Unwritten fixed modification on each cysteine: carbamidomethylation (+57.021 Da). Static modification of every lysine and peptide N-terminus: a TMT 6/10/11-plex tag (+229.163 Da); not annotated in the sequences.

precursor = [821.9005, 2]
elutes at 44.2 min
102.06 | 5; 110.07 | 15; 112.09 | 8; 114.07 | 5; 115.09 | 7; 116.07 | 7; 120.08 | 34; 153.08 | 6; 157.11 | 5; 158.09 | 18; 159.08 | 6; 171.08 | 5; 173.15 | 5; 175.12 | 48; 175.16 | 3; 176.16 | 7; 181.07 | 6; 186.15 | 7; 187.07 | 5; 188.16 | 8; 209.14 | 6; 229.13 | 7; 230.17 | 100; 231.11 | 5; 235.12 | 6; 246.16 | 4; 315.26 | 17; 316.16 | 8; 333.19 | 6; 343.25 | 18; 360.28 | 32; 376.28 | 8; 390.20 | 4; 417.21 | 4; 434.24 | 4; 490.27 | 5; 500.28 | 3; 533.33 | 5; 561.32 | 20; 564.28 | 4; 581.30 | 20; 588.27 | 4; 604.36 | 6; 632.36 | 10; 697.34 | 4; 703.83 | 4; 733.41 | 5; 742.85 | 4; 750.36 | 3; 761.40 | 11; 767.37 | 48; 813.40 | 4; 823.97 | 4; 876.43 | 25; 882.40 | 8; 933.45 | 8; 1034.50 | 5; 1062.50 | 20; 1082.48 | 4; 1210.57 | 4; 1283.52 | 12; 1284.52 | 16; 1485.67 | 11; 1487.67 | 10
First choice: LW[+31.9898]AEDGEFTSAR - strong
Elemental formula: C69[13C]4H108N17[15N]O25
Precursor error: +1.6 ppm
Intensity explained: 72%
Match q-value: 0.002
Protein: PALM2-AKAP2 fusion protein (Pakap, O54931)
Residues: 647-658
Taxon: Mus musculus
Observed mass: 1641.786 Da
Stretches of unproven order: none
Ion assignments: 175.12 is y1; 246.16 is y2; 333.19 is y3; 434.24 is y4; 581.30 is y5; 767.37 is y7; 882.40 is y8; 1082.48 is y10; 343.25 is b1; 561.32 is b2; 632.36 is b3; 761.40 is b4; 876.43 is b5; 933.45 is b6; 1062.50 is b7; 157.11 is y1-H2O; 158.09 is y1-NH3; 229.13 is y2-NH3; 316.16 is y3-NH3; 417.21 is y4-NH3; 564.28 is y5-NH3; 1283.52 is y11-NH3; 315.26 is a1; 533.33 is a2; 604.36 is a3; 733.41 is a4; 1034.50 is a7; 159.08 is internal SA; 187.07 is internal GE; 102.06 is immonium E; 112.09 is immonium R-NH3; 120.08 is immonium F; 230.17 is tag ion; 1284.52 is y11-NH3 M+1

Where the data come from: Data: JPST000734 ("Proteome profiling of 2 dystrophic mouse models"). Sample source (organism): Mus musculus. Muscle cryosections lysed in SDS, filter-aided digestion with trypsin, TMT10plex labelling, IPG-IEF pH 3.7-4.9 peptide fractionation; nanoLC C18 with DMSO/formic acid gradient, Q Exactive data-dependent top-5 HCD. Sample conditions: strain: C57BL/6 background; material: tibialis anterior muscle; health: mixed: healthy and Duchenne muscular dystrophy models; multiplexed genotypes: wild type, mdx, mdx52 (3 mice each); fraction: IEF fraction 25. Enzyme used for proteolysis: trypsin. The peptide ions were fragmented by HCD; the mass spectrometer was Q Exactive.